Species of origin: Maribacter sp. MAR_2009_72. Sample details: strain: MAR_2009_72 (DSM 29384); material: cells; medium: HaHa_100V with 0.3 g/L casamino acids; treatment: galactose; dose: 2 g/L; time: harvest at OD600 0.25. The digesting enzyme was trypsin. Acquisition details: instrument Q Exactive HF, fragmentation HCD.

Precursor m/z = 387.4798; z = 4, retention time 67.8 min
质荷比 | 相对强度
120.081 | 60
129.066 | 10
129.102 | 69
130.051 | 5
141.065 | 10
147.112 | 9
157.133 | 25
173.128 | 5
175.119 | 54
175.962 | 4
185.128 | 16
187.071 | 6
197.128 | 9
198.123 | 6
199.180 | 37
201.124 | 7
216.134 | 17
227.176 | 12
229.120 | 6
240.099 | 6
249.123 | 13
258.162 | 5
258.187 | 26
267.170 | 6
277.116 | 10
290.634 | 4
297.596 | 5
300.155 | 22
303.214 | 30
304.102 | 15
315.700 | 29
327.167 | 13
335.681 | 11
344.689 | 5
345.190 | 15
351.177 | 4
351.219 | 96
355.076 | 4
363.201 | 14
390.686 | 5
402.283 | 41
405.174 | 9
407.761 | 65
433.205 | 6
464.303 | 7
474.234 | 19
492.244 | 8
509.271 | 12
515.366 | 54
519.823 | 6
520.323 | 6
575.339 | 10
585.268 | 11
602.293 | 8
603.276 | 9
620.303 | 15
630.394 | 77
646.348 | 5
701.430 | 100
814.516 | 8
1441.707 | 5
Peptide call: SKFEQLIADLVKR, 99%
Elemental formula: C70H119N19O20; Calculated monoisotopic mass: 1545.8879 Da; Mass error: +1.4 ppm; Precursor neutral mass: 1545.890 Da
Peak annotations: y6+ = 701.430, y6++ = 351.219, y5+ = 630.394, y7++ = 407.761, F immonium = 120.081, y4+ = 515.366, y1+ = 175.119, y3+ = 402.283, int LI-CO = 199.180, y2+ = 303.214, y5++ = 315.700, y4++ = 258.187, int IA-CO = 157.133, int IAD = 300.155, b4-H2O+ = 474.234, b2+ = 216.134, int IA = 185.128, b3-H2O+ = 345.190, b5+ = 620.303, b3+ = 363.201, int FE-CO = 249.123, int LI = 227.176, int FE = 277.116, int FEQ = 405.174, b5-NH3+ = 603.276, y7+ = 814.516, b5-H2O+ = 602.293, b4+ = 492.244, int DL-CO = 201.124, y8++ = 464.303, y9-NH3++ 13C = 520.323, b2-H2O+ = 198.123, int DL = 229.120, y9-NH3++ = 519.823, int AD = 187.071